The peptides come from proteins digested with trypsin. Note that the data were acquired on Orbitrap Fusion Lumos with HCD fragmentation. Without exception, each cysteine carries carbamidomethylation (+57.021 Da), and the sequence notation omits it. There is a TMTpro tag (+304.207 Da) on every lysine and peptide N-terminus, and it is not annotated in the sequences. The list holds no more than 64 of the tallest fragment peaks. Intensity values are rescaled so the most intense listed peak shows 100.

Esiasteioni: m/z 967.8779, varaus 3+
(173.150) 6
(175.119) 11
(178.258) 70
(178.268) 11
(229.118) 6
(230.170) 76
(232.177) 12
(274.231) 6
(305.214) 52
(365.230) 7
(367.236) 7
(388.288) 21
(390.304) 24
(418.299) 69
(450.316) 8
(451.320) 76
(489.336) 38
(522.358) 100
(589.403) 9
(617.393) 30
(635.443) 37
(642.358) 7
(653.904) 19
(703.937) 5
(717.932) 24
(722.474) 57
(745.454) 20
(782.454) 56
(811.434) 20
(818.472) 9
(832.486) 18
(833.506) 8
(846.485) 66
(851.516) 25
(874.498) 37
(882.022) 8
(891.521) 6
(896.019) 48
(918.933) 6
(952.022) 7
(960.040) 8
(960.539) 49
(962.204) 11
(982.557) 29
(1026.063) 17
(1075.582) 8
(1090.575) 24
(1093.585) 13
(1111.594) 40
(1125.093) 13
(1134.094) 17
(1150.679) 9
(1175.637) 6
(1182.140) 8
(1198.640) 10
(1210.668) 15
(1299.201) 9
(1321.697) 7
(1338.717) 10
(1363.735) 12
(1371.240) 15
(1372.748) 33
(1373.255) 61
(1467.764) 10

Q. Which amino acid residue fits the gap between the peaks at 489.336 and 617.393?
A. The interval measures 128.057 and matches glutamine (Q), residue mass 128.059.

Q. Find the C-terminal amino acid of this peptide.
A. Lysine (K)

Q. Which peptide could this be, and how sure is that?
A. {"LAQQEKQEQVEMESLAK": "almost certain, 99%"}

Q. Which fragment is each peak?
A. VE internal (229.118), cleaved tag (305.214), a1 (390.304), b1 (418.299), y1 (451.320), b2 (489.336), y2 (522.358), a3 (589.403), b3 (617.393), y3 (635.443), b6^2 (653.904), b7^2 (717.932), y4 (722.474), b4 (745.454), b8^2 (782.454), QQEK internal (818.472), y5-H2O (833.506), b9^2 (846.485), y5 (851.516), b5 (874.498), b10^2 (896.019), b11-NH3^2 (952.022), b11^2 (960.539), p-NH3^3 (962.204), y6 (982.557), b12^2 (1026.063), b13^2 (1090.575), y7-H2O (1093.585), y7 (1111.594), b14-H2O^2 (1125.093), b14^2 (1134.094), y15-NH3^2 (1198.640), y8 (1210.668), y9-NH3 (1321.697), y9 (1338.717), y10 (1467.764)

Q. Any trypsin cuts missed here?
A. No cut occurred after K6, so the count is 1.

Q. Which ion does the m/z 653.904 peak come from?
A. The peak at m/z 653.904 is the ion b6^2, which here means the first 6 residues (LAQQEK), charge 2+.

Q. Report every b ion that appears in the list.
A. b1, b2, b3, b4, b5, b6, b7, b8, b9, b10, b11, b12, b13 and b14.

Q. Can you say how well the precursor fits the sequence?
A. Calc. m/z 967.8772, error +0.7 ppm.